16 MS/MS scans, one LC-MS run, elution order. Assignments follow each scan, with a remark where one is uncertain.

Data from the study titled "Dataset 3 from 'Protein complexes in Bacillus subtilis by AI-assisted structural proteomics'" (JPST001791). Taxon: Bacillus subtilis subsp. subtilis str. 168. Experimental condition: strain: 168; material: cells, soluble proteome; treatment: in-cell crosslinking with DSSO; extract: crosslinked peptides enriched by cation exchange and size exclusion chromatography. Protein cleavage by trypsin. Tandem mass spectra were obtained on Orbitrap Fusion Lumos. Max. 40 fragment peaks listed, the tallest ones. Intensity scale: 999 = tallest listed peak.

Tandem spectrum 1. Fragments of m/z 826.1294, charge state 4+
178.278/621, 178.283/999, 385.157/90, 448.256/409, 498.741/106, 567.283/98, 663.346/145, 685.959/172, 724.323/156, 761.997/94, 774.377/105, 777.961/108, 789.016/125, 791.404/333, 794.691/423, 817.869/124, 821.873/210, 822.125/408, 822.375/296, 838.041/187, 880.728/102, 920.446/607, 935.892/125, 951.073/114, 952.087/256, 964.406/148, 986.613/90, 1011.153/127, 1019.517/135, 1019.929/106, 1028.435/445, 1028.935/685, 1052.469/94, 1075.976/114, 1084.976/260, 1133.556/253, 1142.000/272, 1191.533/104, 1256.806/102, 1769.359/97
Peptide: GSGAKPGTNPETC[+71.0371]SHC[+71.0371]GGSGQLNVEQNTPFGK
Assignment confidence: high, 90%
Protein: Chaperone protein DnaJ (dnaJ, P17631)
Ion assignments:
178.278/621 ?, 178.283/999 ?, 385.157/90 ?, 448.256/409 y4, 498.741/106 b11 2+, 567.283/98 y10 2+, 663.346/145 y6, 685.959/172 b21 3+, 724.323/156 ?, 761.997/94 ?, 774.377/105 y7-NH3, 777.961/108 ?, 789.016/125 ?, 791.404/333 y7, 794.691/423 b24 3+, 817.869/124 ?, 821.873/210 p-NH3 4+, 822.125/408 p-NH3 4+ isotope, 822.375/296 p-NH3 4+ 2nd isotope, 838.041/187 ?, 880.728/102 ?, 920.446/607 y8, 935.892/125 b19 2+, 951.073/114 ?, 952.087/256 b28 3+, 964.406/148 b20 2+, 986.613/90 ?, 1011.153/127 ?, 1019.517/135 y9, 1019.929/106 b21-NH3 2+, 1028.435/445 b21 2+, 1028.935/685 b21 2+ isotope, 1052.469/94 b31 3+, 1075.976/114 b22-H2O 2+, 1084.976/260 b22 2+, 1133.556/253 y10, 1142.000/272 b23 2+, 1191.533/104 b24 2+, 1256.806/102 ?, 1769.359/97 ?

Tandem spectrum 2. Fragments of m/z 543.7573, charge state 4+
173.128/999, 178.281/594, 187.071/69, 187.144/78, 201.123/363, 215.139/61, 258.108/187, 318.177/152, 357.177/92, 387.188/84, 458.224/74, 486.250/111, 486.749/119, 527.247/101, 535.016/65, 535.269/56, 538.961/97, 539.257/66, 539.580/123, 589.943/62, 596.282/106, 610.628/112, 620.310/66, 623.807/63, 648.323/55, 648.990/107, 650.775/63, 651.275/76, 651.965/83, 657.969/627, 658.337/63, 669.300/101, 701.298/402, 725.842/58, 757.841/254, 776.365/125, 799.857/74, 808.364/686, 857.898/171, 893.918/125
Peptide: SIADAVTLTNDEHGVAHM(ox)M(ox)K
Assignment confidence: high, 90%
Monoisotopic mass: 2170.9987 Da | Precursor error: +0.6 ppm | Protein: Phosphatase YwpJ (ywpJ, P94592) | Order not fixed by the main ion series: S1-I2, A3-D4, N10-K20
Ion assignments:
173.128/999 a2, 178.281/594 ?, 187.071/69 int(AD), 187.144/78 int(TL-CO), 201.123/363 b2, 215.139/61 int(TL), 258.108/187 int(ADA), 318.177/152 ?, 357.177/92 int(ADAV), 387.188/84 b4, 458.224/74 b5, 486.250/111 ?, 486.749/119 ?, 527.247/101 ?, 535.016/65 ?, 535.269/56 ?, 538.961/97 ?, 539.257/66 p-H2O 4+, 539.580/123 ?, 589.943/62 ?, 596.282/106 ?, 610.628/112 ?, 620.310/66 ?, 623.807/63 ?, 648.323/55 ?, 648.990/107 ?, 650.775/63 y11 2+, 651.275/76 y11 2+ isotope, 651.965/83 ?, 657.969/627 y18 3+, 658.337/63 b7, 669.300/101 y12-CH4SO 2+, 701.298/402 y12 2+, 725.842/58 y13-CH4SO 2+, 757.841/254 y13 2+, 776.365/125 y14-CH4SO 2+, 799.857/74 y14-NH3 2+, 808.364/686 y14 2+, 857.898/171 y15 2+, 893.918/125 ?

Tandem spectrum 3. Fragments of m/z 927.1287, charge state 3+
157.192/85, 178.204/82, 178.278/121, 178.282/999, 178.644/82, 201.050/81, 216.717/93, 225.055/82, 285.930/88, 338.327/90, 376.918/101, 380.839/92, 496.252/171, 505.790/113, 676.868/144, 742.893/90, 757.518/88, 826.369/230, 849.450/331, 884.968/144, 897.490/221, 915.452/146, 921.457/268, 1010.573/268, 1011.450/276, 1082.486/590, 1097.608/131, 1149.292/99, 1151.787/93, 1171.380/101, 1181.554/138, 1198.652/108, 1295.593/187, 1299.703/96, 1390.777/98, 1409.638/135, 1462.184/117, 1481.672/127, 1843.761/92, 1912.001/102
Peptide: RALSAQQAALSTTANNVANANTDGYTR
Assignment confidence: high, 90%
Monoisotopic mass: 2778.3645 Da | Precursor error: -0.1 ppm | Protein: Flagellar hook-associated protein 1 (flgK, P39810) | Order not fixed by the main ion series: R1-A9, N19-A20, N21-D23, G24-R27
Ion assignments:
157.192/85 ?, 178.204/82 ?, 178.278/121 ?, 178.282/999 ?, 178.644/82 ?, 201.050/81 ?, 216.717/93 ?, 225.055/82 ?, 285.930/88 ?, 338.327/90 ?, 376.918/101 ?, 380.839/92 ?, 496.252/171 y4, 505.790/113 b10 2+, 676.868/144 b14-H2O 2+, 742.893/90 b15 2+, 757.518/88 ?, 826.369/230 y7, 849.450/331 b17 2+, 884.968/144 b18 2+, 897.490/221 b9, 915.452/146 ?, 921.457/268 p-NH3 3+, 1010.573/268 b10, 1011.450/276 y9, 1082.486/590 y10, 1097.608/131 b11, 1149.292/99 ?, 1151.787/93 ?, 1171.380/101 ?, 1181.554/138 y11, 1198.652/108 b12, 1295.593/187 y12, 1299.703/96 b13, 1390.777/98 ?, 1409.638/135 y13, 1462.184/117 ?, 1481.672/127 ?, 1843.761/92 ?, 1912.001/102 ?

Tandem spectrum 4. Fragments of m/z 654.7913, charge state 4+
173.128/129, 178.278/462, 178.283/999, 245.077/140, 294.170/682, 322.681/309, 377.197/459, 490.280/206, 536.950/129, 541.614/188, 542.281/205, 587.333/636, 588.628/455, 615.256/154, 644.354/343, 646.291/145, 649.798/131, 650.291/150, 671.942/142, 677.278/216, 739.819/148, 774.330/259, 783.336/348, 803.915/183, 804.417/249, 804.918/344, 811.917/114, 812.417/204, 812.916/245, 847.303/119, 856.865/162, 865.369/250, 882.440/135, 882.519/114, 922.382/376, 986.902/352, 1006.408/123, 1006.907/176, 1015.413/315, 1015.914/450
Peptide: DENEGQHM(ox)VHTALSYDEGPIAMR
Assignment confidence: high, 90%
Monoisotopic mass: 2615.1381 Da | Precursor error: -0.7 ppm | Protein: 1-deoxy-D-xylulose-5-phosphate synthase (dxs, P54523) | Order not fixed by the main ion series: D1-E2, N3-L13, Y15-D16, A21-R23
Ion assignments:
173.128/129 ?, 178.278/462 ?, 178.283/999 ?, 245.077/140 b2, 294.170/682 y5 2+, 322.681/309 y6 2+, 377.197/459 y3, 490.280/206 y4, 536.950/129 ?, 541.614/188 ?, 542.281/205 ?, 587.333/636 y5, 588.628/455 ?, 615.256/154 b16 3+, 644.354/343 y6, 646.291/145 ?, 649.798/131 ?, 650.291/150 p-H2O 4+, 671.942/142 ?, 677.278/216 b18 3+, 739.819/148 b13 2+, 774.330/259 b14-H2O 2+, 783.336/348 b14 2+, 803.915/183 ?, 804.417/249 ?, 804.918/344 ?, 811.917/114 ?, 812.417/204 ?, 812.916/245 ?, 847.303/119 ?, 856.865/162 ?, 865.369/250 ?, 882.440/135 ?, 882.519/114 ?, 922.382/376 b16 2+, 986.902/352 b17 2+, 1006.408/123 b18-H2O 2+, 1006.907/176 b18-NH3 2+, 1015.413/315 b18 2+, 1015.914/450 b18 2+ isotope

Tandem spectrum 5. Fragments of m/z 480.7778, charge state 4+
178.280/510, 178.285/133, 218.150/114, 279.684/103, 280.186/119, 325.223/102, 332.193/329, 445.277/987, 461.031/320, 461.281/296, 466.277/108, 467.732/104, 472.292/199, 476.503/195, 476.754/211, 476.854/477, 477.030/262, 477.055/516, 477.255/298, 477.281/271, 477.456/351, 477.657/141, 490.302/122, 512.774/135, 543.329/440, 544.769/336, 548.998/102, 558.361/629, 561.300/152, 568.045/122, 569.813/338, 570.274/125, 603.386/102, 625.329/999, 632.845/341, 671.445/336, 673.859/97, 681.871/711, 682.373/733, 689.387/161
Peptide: KPVFAIC[+71.0371]HGPQLLINAK
Assignment confidence: high, 90%
Protein: General stress protein 18 (yfkM, P80876)
Ion assignments:
178.280/510 ?, 178.285/133 ?, 218.150/114 y2, 279.684/103 y5 2+, 280.186/119 ?, 325.223/102 b3, 332.193/329 y3, 445.277/987 y4, 461.031/320 ?, 461.281/296 ?, 466.277/108 ?, 467.732/104 ?, 472.292/199 b4, 476.503/195 ?, 476.754/211 ?, 476.854/477 ?, 477.030/262 ?, 477.055/516 ?, 477.255/298 ?, 477.281/271 ?, 477.456/351 ?, 477.657/141 ?, 490.302/122 ?, 512.774/135 b9 2+, 543.329/440 b5, 544.769/336 ?, 548.998/102 ?, 558.361/629 y5, 561.300/152 b10 2+, 568.045/122 ?, 569.813/338 ?, 570.274/125 ?, 603.386/102 ?, 625.329/999 b11 2+, 632.845/341 y11 2+, 671.445/336 y6, 673.859/97 ?, 681.871/711 b12 2+, 682.373/733 b12 2+ isotope, 689.387/161 y12 2+

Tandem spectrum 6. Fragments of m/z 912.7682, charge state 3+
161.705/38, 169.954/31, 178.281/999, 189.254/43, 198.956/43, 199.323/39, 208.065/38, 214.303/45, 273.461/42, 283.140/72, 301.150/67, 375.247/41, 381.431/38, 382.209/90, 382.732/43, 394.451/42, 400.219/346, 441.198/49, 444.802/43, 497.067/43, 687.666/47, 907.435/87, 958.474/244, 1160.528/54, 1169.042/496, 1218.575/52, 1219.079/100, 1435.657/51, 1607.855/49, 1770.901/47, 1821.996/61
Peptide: GDKVPDIDLNFSGEYQPQAHNYTK
Assignment confidence: low, 60%
Ion assignments:
161.705/38 ?, 169.954/31 ?, 178.281/999 ?, 189.254/43 ?, 198.956/43 ?, 199.323/39 ?, 208.065/38 ?, 214.303/45 ?, 273.461/42 ?, 283.140/72 b3-H2O, 301.150/67 b3, 375.247/41 ?, 381.431/38 ?, 382.209/90 b4-H2O, 382.732/43 ?, 394.451/42 ?, 400.219/346 b4, 441.198/49 int(PDID), 444.802/43 ?, 497.067/43 ?, 687.666/47 ?, 907.435/87 ?, 958.474/244 y8, 1160.528/54 y20-NH3 2+, 1169.042/496 y20 2+, 1218.575/52 y21 2+, 1219.079/100 y21 2+ isotope, 1435.657/51 y12, 1607.855/49 ?, 1770.901/47 ?, 1821.996/61 ?

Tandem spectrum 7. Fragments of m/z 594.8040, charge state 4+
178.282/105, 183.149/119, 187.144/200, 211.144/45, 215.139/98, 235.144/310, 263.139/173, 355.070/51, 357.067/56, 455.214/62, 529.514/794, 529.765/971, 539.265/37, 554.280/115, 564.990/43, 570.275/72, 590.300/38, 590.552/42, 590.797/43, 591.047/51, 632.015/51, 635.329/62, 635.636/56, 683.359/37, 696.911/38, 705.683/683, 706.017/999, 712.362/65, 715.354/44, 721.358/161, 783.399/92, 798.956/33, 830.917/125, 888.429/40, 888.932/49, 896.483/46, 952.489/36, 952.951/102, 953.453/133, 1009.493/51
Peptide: TLEEPPEHC[+71.0371]IFILATTEPHK
Assignment confidence: high, 90%
Protein: DNA polymerase III subunit tau (dnaX, P09122)
Ion assignments:
178.282/105 ?, 183.149/119 ?, 187.144/200 a2, 211.144/45 ?, 215.139/98 b2, 235.144/310 ?, 263.139/173 ?, 355.070/51 ?, 357.067/56 ?, 455.214/62 b4-H2O, 529.514/794 ?, 529.765/971 ?, 539.265/37 ?, 554.280/115 ?, 564.990/43 ?, 570.275/72 b5, 590.300/38 p-H2O 4+, 590.552/42 p-NH3 4+, 590.797/43 p-NH3 4+ isotope, 591.047/51 p-NH3 4+ 2nd isotope, 632.015/51 ?, 635.329/62 y16 3+, 635.636/56 ?, 683.359/37 ?, 696.911/38 ?, 705.683/683 ?, 706.017/999 ?, 712.362/65 y6, 715.354/44 ?, 721.358/161 y18 3+, 783.399/92 y7, 798.956/33 ?, 830.917/125 ?, 888.429/40 ?, 888.932/49 ?, 896.483/46 y8, 952.489/36 y16 2+, 952.951/102 ?, 953.453/133 ?, 1009.493/51 ?

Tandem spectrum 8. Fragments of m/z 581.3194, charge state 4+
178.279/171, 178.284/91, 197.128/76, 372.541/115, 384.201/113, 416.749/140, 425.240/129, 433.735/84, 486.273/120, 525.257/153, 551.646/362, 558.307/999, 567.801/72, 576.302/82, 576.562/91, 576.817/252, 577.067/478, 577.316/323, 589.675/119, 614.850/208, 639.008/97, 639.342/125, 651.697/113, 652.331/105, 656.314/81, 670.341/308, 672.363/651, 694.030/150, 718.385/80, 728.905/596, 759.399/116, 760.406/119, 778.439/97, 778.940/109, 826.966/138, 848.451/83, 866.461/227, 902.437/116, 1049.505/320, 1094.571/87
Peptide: QLEGELPVLDLPADHARPPVR
Assignment confidence: high, 90%
Monoisotopic mass: 2321.2492 Da | Precursor error: -0.3 ppm | Order not fixed by the main ion series: Q1-L6, P12-D14, H15-R21
Ion assignments:
178.279/171 ?, 178.284/91 ?, 197.128/76 int(PV), 372.541/115 y10 3+, 384.201/113 ?, 416.749/140 y7 2+, 425.240/129 int(PVLD), 433.735/84 ?, 486.273/120 y13 3+, 525.257/153 ?, 551.646/362 y15 3+, 558.307/999 y10 2+, 567.801/72 ?, 576.302/82 ?, 576.562/91 ?, 576.817/252 p-H2O 4+, 577.067/478 p-NH3 4+, 577.316/323 p-NH3 4+ isotope, 589.675/119 ?, 614.850/208 y11 2+, 639.008/97 ?, 639.342/125 ?, 651.697/113 ?, 652.331/105 b6-H2O, 656.314/81 ?, 670.341/308 b6, 672.363/651 y12 2+, 694.030/150 ?, 718.385/80 ?, 728.905/596 y13 2+, 759.399/116 ?, 760.406/119 ?, 778.439/97 y14 2+, 778.940/109 y14 2+ isotope, 826.966/138 y15 2+, 848.451/83 b8-H2O, 866.461/227 b8, 902.437/116 ?, 1049.505/320 ?, 1094.571/87 b10

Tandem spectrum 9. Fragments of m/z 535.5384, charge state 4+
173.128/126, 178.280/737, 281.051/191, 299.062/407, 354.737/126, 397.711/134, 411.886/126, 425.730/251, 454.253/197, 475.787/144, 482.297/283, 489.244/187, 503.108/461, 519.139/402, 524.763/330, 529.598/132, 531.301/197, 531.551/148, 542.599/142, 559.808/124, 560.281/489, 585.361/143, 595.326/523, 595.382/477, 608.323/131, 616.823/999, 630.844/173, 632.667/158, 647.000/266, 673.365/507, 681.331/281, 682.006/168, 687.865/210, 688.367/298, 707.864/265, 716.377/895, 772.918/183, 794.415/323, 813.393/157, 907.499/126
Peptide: NNQPINILLAAGELEQHHK
Assignment confidence: high, 90%
Monoisotopic mass: 2138.1232 Da | Precursor error: +0.6 ppm | Protein: Ferri-bacillibactin esterase BesA (besA, O32102) | Order not fixed by the main ion series: N1-N6, G12-K19
Ion assignments:
173.128/126 ?, 178.280/737 ?, 281.051/191 ?, 299.062/407 ?, 354.737/126 ?, 397.711/134 ?, 411.886/126 ?, 425.730/251 ?, 454.253/197 ?, 475.787/144 ?, 482.297/283 ?, 489.244/187 y8 2+, 503.108/461 ?, 519.139/402 ?, 524.763/330 y9 2+, 529.598/132 ?, 531.301/197 ?, 531.551/148 ?, 542.599/142 ?, 559.808/124 ?, 560.281/489 y10 2+, 585.361/143 ?, 595.326/523 ?, 595.382/477 ?, 608.323/131 ?, 616.823/999 y11 2+, 630.844/173 ?, 632.667/158 ?, 647.000/266 ?, 673.365/507 y12 2+, 681.331/281 b6, 682.006/168 ?, 687.865/210 ?, 688.367/298 ?, 707.864/265 ?, 716.377/895 ?, 772.918/183 ?, 794.415/323 b7, 813.393/157 ?, 907.499/126 b8

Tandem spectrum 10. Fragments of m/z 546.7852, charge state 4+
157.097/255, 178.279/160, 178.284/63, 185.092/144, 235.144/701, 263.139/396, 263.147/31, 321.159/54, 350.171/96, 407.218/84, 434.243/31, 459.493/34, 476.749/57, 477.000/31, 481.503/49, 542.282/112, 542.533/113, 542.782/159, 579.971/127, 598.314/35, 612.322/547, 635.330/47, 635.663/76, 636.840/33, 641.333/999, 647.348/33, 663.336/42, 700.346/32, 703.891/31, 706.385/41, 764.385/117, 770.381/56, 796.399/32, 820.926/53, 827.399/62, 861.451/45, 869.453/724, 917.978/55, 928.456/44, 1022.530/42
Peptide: YVSPPLTTFHIDIHELC[+71.0371]K
Assignment confidence: high, 90%
Protein: HTH-type transcriptional regulator GanR (ganR, O07008)
Ion assignments:
157.097/255 int(SP-CO), 178.279/160 ?, 178.284/63 ?, 185.092/144 int(SP), 235.144/701 a2, 263.139/396 b2, 263.147/31 ?, 321.159/54 y2, 350.171/96 b3, 407.218/84 y6 2+, 434.243/31 y3, 459.493/34 y15 4+, 476.749/57 ?, 477.000/31 ?, 481.503/49 ?, 542.282/112 p-H2O 4+, 542.533/113 p-NH3 4+, 542.782/159 p-NH3 4+ isotope, 579.971/127 y14 3+, 598.314/35 ?, 612.322/547 y15 3+, 635.330/47 ?, 635.663/76 ?, 636.840/33 ?, 641.333/999 y16 3+, 647.348/33 ?, 663.336/42 y10 2+, 700.346/32 y5, 703.891/31 ?, 706.385/41 ?, 764.385/117 y12 2+, 770.381/56 ?, 796.399/32 y6-NH3, 820.926/53 y13 2+, 827.399/62 ?, 861.451/45 ?, 869.453/724 y14 2+, 917.978/55 y15 2+, 928.456/44 y7, 1022.530/42 ?

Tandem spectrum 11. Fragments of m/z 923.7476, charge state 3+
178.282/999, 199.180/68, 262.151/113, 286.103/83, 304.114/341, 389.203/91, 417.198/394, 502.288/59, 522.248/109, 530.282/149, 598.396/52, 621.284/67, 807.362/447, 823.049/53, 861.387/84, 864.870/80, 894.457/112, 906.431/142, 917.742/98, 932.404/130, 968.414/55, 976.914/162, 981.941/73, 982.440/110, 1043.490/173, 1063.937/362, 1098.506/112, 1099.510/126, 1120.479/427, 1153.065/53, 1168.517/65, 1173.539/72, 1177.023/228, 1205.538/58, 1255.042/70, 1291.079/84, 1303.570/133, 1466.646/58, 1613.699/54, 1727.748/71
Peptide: STDLIIC[+71.0371]SHDFYMEHVWTEESR
Assignment confidence: high, 90%
Protein: Probable ATP-dependent helicase YpvA (ypvA, P50831)
Ion assignments:
178.282/999 ?, 199.180/68 ?, 262.151/113 y2, 286.103/83 b3-H2O, 304.114/341 b3, 389.203/91 a4, 417.198/394 b4, 502.288/59 a5, 522.248/109 y8 2+, 530.282/149 b5, 598.396/52 ?, 621.284/67 y5, 807.362/447 y6, 823.049/53 ?, 861.387/84 ?, 864.870/80 y13 2+, 894.457/112 ?, 906.431/142 y7, 917.742/98 p-H2O 3+, 932.404/130 b15 2+, 968.414/55 ?, 976.914/162 y15 2+, 981.941/73 b16 2+, 982.440/110 b16 2+ isotope, 1043.490/173 y8, 1063.937/362 y16 2+, 1098.506/112 ?, 1099.510/126 ?, 1120.479/427 y17 2+, 1153.065/53 ?, 1168.517/65 y18-NH3 2+, 1173.539/72 ?, 1177.023/228 y18 2+, 1205.538/58 ?, 1255.042/70 ?, 1291.079/84 y20 2+, 1303.570/133 y10, 1466.646/58 ?, 1613.699/54 y12, 1727.748/71 ?

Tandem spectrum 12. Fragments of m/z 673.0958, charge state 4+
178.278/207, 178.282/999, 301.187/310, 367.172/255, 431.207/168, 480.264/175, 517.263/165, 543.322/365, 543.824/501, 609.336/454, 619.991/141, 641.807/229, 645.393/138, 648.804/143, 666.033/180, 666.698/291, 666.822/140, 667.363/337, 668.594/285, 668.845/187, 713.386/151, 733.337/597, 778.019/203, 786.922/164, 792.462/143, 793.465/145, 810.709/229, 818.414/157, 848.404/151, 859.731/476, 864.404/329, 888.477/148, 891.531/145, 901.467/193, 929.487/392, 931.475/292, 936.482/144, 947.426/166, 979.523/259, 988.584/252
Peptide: NSLSLPHRYPFLFIDGVTDSEPGK
Assignment confidence: high, 90%
Monoisotopic mass: 2688.3548 Da | Precursor error: -0.2 ppm | Protein: Uncharacterized protein YcsD (ycsD, P42961) | Order not fixed by the main ion series: N1-L12, I14-G16, T18-D19, S20-E21, P22-K24
Ion assignments:
178.278/207 ?, 178.282/999 ?, 301.187/310 y3, 367.172/255 y7 2+, 431.207/168 ?, 480.264/175 ?, 517.263/165 y5, 543.322/365 ?, 543.824/501 ?, 609.336/454 ?, 619.991/141 b16 3+, 641.807/229 ?, 645.393/138 ?, 648.804/143 ?, 666.033/180 ?, 666.698/291 ?, 666.822/140 ?, 667.363/337 ?, 668.594/285 p-H2O 4+, 668.845/187 p-NH3 4+, 713.386/151 b12 2+, 733.337/597 y7, 778.019/203 ?, 786.922/164 b13 2+, 792.462/143 ?, 793.465/145 ?, 810.709/229 ?, 818.414/157 ?, 848.404/151 ?, 859.731/476 ?, 864.404/329 ?, 888.477/148 b8-NH3, 891.531/145 ?, 901.467/193 ?, 929.487/392 b16 2+, 931.475/292 ?, 936.482/144 ?, 947.426/166 ?, 979.523/259 ?, 988.584/252 ?
Another precursor seems to contribute: KTLLNMDNPPVFLAVASGK, 3+, precursor 672.37. Ions: 645.393 -> y7 | 792.462 -> y8 | 891.531 -> y9 | 988.584 -> y10

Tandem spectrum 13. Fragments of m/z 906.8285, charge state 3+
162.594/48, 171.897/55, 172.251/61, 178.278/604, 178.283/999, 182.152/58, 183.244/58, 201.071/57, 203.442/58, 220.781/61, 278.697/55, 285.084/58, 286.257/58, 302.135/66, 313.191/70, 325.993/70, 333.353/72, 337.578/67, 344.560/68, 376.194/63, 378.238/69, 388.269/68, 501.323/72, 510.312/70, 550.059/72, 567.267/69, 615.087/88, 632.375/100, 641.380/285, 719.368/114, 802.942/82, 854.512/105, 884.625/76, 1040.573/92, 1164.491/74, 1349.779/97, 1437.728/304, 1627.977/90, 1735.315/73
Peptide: RIIEQTIGEKLPEDFQTAEFLLK
Assignment confidence: low, 60%
Ion assignments:
162.594/48 ?, 171.897/55 ?, 172.251/61 ?, 178.278/604 ?, 178.283/999 ?, 182.152/58 ?, 183.244/58 ?, 201.071/57 ?, 203.442/58 ?, 220.781/61 ?, 278.697/55 ?, 285.084/58 ?, 286.257/58 ?, 302.135/66 int(TAE), 313.191/70 ?, 325.993/70 ?, 333.353/72 ?, 337.578/67 ?, 344.560/68 ?, 376.194/63 ?, 378.238/69 ?, 388.269/68 ?, 501.323/72 ?, 510.312/70 ?, 550.059/72 ?, 567.267/69 ?, 615.087/88 ?, 632.375/100 ?, 641.380/285 b11 2+, 719.368/114 y12 2+, 802.942/82 b14-H2O 2+, 854.512/105 b7, 884.625/76 ?, 1040.573/92 b9, 1164.491/74 ?, 1349.779/97 ?, 1437.728/304 y12, 1627.977/90 ?, 1735.315/73 ?

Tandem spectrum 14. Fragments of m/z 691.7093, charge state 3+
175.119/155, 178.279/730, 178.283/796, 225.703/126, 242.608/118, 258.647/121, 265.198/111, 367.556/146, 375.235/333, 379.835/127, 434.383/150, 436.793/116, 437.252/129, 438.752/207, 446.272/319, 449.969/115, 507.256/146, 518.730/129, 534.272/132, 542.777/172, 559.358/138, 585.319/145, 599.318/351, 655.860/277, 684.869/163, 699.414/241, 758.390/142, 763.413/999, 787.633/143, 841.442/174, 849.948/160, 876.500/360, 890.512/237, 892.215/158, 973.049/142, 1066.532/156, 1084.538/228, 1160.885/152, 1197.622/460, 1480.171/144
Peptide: ETVFVGHSVGALIGM(ox)LASIR
Assignment confidence: high, 90%
Monoisotopic mass: 2072.1088 Da | Precursor error: -1.3 ppm | Protein: Sigma factor SigB regulation protein RsbQ (rsbQ, O07015) | Order not fixed by the main ion series: E1-G10, G14-M15, S18-I19
Ion assignments:
175.119/155 y1, 178.279/730 ?, 178.283/796 ?, 225.703/126 ?, 242.608/118 ?, 258.647/121 ?, 265.198/111 ?, 367.556/146 ?, 375.235/333 y3, 379.835/127 ?, 434.383/150 ?, 436.793/116 ?, 437.252/129 ?, 438.752/207 y8 2+, 446.272/319 y4, 449.969/115 ?, 507.256/146 b10 2+, 518.730/129 ?, 534.272/132 ?, 542.777/172 b11 2+, 559.358/138 y5, 585.319/145 ?, 599.318/351 b12 2+, 655.860/277 b13 2+, 684.869/163 ?, 699.414/241 y7-CH4SO, 758.390/142 ?, 763.413/999 y7, 787.633/143 ?, 841.442/174 ?, 849.948/160 b17 2+, 876.500/360 y8, 890.512/237 ?, 892.215/158 ?, 973.049/142 ?, 1066.532/156 b11-H2O, 1084.538/228 b11, 1160.885/152 ?, 1197.622/460 b12, 1480.171/144 ?

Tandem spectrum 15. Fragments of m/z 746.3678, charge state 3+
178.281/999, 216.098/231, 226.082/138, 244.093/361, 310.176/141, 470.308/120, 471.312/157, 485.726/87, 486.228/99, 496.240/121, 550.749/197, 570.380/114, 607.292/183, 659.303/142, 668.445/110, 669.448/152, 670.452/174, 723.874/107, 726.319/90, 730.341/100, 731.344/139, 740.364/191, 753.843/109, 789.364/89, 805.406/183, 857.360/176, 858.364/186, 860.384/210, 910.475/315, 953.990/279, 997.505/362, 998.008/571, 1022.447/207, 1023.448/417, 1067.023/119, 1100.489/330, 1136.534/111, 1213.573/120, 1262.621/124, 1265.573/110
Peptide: NESSPIYLASMLEHDYLVR
Assignment confidence: high, 90%
Monoisotopic mass: 2236.0834 Da | Precursor error: -0.8 ppm | Protein: Uncharacterized lipoprotein YerH (yerH, O34629) | Order not fixed by the main ion series: N1-E2, P5-I6, L8-A9, S10-R19
Ion assignments:
178.281/999 ?, 216.098/231 a2, 226.082/138 b2-H2O, 244.093/361 b2, 310.176/141 ?, 470.308/120 ?, 471.312/157 ?, 485.726/87 ?, 486.228/99 ?, 496.240/121 ?, 550.749/197 ?, 570.380/114 ?, 607.292/183 ?, 659.303/142 ?, 668.445/110 ?, 669.448/152 ?, 670.452/174 ?, 723.874/107 y12 2+, 726.319/90 ?, 730.341/100 ?, 731.344/139 ?, 740.364/191 p-H2O 3+, 753.843/109 ?, 789.364/89 ?, 805.406/183 y13 2+, 857.360/176 ?, 858.364/186 ?, 860.384/210 ?, 910.475/315 y15 2+, 953.990/279 y16 2+, 997.505/362 y17 2+, 998.008/571 y17 2+ isotope, 1022.447/207 ?, 1023.448/417 ?, 1067.023/119 ?, 1100.489/330 ?, 1136.534/111 ?, 1213.573/120 ?, 1262.621/124 y10, 1265.573/110 ?

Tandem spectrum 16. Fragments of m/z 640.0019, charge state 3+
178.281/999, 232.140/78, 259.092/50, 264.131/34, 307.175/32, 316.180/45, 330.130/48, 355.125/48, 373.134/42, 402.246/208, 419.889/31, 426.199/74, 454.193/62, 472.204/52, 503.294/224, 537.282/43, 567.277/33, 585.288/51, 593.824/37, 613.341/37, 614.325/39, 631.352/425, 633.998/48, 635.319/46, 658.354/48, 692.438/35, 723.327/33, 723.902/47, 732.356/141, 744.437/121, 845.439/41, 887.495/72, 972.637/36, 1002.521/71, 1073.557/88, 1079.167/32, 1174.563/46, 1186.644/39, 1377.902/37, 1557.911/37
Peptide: (ac)-DVQSILFDLDNTLLNR
Assignment confidence: low, 55%
Other possibilities: (ac)-DVQSIFLDLDNTLLNR (very low, 35%)
Two adjacent residues could be the other way round.
Ion assignments (best match):
178.281/999 ?, 232.140/78 ?, 259.092/50 ?, 264.131/34 ?, 307.175/32 ?, 316.180/45 ?, 330.130/48 ?, 355.125/48 ?, 373.134/42 ?, 402.246/208 y3, 419.889/31 ?, 426.199/74 ?, 454.193/62 b4-H2O, 472.204/52 b4, 503.294/224 ?, 537.282/43 y9 2+, 567.277/33 b5-H2O, 585.288/51 b5, 593.824/37 ?, 613.341/37 ?, 614.325/39 ?, 631.352/425 ?, 633.998/48 p-H2O 3+, 635.319/46 ?, 658.354/48 y11-H2O 2+, 692.438/35 ?, 723.327/33 ?, 723.902/47 y12 2+, 732.356/141 ?, 744.437/121 ?, 845.439/41 b7, 887.495/72 ?, 972.637/36 ?, 1002.521/71 ?, 1073.557/88 b9, 1079.167/32 ?, 1174.563/46 ?, 1186.644/39 ?, 1377.902/37 ?, 1557.911/37 ?